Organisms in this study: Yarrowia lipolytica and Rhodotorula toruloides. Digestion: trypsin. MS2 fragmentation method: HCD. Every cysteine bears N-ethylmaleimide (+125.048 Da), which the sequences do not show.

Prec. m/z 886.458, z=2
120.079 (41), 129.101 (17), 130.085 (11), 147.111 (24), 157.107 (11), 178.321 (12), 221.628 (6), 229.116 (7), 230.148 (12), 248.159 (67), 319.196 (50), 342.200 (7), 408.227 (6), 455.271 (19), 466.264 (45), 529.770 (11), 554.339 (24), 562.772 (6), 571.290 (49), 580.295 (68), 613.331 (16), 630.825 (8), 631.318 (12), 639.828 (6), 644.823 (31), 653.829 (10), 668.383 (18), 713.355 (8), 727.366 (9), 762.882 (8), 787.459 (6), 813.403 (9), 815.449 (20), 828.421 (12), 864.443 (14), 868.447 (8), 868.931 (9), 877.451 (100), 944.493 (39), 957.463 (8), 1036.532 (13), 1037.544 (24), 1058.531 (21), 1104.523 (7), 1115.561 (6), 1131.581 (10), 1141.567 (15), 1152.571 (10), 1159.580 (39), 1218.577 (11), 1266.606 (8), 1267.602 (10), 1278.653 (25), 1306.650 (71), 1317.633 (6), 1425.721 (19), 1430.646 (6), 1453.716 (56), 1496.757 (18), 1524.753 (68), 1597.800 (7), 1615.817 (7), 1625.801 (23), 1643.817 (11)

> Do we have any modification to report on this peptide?
The answer is no.

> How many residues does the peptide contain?
15 residues in total.

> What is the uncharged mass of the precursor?
1770.901 Da = 2 × (m/z − 1.00728).

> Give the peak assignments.
y1 at 147.11 | y2 at 248.16 | y3 at 319.20 | y4 at 466.26 | y5 at 613.33 | y7 at 828.42 | y8 at 957.46 | y9 at 1104.52 | y10 at 1218.58 | y11 at 1317.63 | y14 at 1615.82 | b4 at 455.27 | b5 at 554.34 | b6 at 668.38 | b7 at 815.45 | b7^2+ at 408.23 | b8 at 944.49 | b9 at 1058.53 | b9^2+ at 529.77 | b10 at 1159.58 | b10^2+ at 580.30 | b11 at 1306.65 | b11^2+ at 653.83 | b12 at 1453.72 | b12^2+ at 727.37 | b13 at 1524.75 | b13^2+ at 762.88 | b14 at 1625.80 | b14^2+ at 813.40 | y1-18 at 129.10 | y1-17 at 130.09 | y2-18 at 230.15 | y14-18 at 1597.80 | b10-18 at 1141.57 | b10-18^2+ at 571.29 | b11-18^2+ at 644.82 | a7 at 787.46 | a10 at 1131.58 | a11 at 1278.65 | a12 at 1425.72 | a13 at 1496.76 | prec-18^2+ at 877.45 | immonium F at 120.08

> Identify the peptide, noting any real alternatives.
RQAVVNFENTFFATK
Posterior probability: 99%
Alternatives: none

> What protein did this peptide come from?
Iron-sulfur cluster biogenesis chaperone, mitochondrial (RHTO0S_10e00210g, A0A061B5K6, Rhodotorula toruloides), residues 87 to 101; the same sequence is also encoded elsewhere (other genes: 2).